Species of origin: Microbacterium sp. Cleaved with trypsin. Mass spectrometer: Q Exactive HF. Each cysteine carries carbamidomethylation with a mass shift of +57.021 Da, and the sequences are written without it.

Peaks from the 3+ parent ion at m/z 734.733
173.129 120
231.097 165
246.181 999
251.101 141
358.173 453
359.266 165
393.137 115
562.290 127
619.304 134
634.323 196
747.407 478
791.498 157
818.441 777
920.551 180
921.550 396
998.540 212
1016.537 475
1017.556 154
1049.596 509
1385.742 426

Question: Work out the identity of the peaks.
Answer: 246.18 y2, 358.17 b4, 359.27 y3, 634.32 b6, 747.41 b7, 791.50 y7, 818.44 b8, 920.55 y8, 998.54 b10-H2O, 1016.54 b10, 1049.60 y9

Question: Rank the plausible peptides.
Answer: KGGDYLLAPTHEEAFTLLVK [near certain]

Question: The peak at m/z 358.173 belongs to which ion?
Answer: Ion: b4. m/z: 358.173. Corresponds to the first 4 residues (KGGD), charge 1+.

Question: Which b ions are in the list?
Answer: b4, b6, b7, b8 and b10.